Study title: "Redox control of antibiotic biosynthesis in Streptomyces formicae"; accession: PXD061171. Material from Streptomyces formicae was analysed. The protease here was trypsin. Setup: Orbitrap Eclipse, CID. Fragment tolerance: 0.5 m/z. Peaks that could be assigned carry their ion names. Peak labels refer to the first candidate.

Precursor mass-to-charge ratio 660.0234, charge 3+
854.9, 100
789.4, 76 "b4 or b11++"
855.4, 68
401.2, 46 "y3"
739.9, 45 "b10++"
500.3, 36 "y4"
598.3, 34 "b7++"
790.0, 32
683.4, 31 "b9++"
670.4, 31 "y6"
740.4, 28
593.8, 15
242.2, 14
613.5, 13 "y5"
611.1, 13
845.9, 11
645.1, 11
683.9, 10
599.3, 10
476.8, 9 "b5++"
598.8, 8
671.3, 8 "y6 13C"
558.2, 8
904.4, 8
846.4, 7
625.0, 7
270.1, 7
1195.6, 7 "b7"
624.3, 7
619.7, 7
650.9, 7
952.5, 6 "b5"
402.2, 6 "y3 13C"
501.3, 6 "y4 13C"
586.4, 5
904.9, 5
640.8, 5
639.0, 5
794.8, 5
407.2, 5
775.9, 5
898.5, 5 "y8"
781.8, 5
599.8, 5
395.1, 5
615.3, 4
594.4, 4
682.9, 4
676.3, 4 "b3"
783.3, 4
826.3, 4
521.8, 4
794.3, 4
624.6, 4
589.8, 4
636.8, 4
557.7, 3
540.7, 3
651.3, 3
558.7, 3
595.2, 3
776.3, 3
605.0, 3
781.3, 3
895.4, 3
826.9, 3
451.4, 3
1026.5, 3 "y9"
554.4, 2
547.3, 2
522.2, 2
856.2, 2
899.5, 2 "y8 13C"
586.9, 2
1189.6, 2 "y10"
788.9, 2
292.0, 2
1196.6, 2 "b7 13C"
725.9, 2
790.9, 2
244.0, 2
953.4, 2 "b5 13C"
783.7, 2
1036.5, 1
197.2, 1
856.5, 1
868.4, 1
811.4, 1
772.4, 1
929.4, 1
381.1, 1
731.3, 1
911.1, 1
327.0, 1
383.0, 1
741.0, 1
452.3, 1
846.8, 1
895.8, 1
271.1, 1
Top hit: [TMTpro]-NEQIYQDIGIVPER
How sure: 99%
Chemical formula: C81[13C]7H141N21[15N]2O28 | Calculated monoisotopic mass: 1977.0492 Da | Precursor mass error: -0.4 ppm | Share of listed intensity explained: 41% | Bond coverage: 9 of 13 | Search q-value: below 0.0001